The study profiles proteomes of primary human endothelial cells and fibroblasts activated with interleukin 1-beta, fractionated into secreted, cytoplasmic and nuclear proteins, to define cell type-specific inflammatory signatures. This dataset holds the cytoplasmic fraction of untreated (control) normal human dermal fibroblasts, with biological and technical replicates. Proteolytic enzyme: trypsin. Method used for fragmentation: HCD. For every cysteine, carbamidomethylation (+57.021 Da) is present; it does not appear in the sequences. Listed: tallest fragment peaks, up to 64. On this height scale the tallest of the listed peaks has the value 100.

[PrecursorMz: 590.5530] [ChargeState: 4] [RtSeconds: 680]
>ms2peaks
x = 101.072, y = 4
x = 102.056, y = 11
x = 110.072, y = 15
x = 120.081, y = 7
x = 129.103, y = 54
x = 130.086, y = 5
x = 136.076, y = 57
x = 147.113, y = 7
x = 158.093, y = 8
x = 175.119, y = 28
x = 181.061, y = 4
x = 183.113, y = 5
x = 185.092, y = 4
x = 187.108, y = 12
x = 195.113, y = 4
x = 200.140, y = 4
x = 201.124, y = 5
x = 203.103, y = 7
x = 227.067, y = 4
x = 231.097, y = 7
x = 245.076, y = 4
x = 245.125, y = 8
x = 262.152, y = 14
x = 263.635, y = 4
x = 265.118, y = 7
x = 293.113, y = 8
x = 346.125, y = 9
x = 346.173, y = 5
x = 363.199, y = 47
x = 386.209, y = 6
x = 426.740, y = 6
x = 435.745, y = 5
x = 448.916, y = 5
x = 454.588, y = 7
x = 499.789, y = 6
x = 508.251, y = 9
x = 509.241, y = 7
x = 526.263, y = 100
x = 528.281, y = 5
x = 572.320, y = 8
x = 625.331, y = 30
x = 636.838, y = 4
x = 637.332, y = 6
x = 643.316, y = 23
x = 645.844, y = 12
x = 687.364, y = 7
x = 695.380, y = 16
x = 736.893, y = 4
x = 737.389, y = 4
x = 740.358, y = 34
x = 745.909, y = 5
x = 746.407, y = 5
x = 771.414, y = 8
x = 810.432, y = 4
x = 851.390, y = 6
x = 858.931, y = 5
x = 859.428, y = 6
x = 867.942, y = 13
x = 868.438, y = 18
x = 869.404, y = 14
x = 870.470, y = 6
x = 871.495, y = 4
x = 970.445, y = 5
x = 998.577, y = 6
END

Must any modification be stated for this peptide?
None.

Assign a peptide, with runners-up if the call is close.
KRENDKVKYEVTEDVYTSR
P(correct): 99%

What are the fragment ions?
175.119 is y1 | 262.152 is y2 | 363.199 is y3 | 526.263 is y4 | 263.635 is y4++ | 625.331 is y5 | 740.358 is y6 | 869.404 is y7 | 970.445 is y8 | 643.316 is b5 | 771.414 is b6 | 386.209 is b6++ | 870.470 is b7 | 435.745 is b7++ | 998.577 is b8 | 499.789 is b8++ | 645.844 is b10++ | 695.380 is b11++ | 745.909 is b12++ | 810.432 is b13++ | 867.942 is b14++ | 158.093 is y1-NH3 | 245.125 is y2-NH3 | 346.173 is y3-NH3 | 508.251 is y4-H2O | 509.241 is y4-NH3 | 851.390 is y7-H2O | 426.740 is b7-H2O++ | 572.320 is b9-H2O++ | 636.838 is b10-H2O++ | 637.332 is b10-NH3++ | 736.893 is b12-H2O++ | 737.389 is b12-NH3++ | 859.428 is b14-NH3++ | 183.113 is int. VT-H2O | 201.124 is int. VT | 203.103 is int. TE-CO | 227.067 is int. ED-H2O | 231.097 is int. TE | 245.076 is int. ED | 265.118 is int. YT | 293.113 is int. YE | 346.125 is int. TED | 102.056 is E immonium | 136.076 is Y immonium | 746.407 is b12++ iso1 | 868.438 is b14++ iso1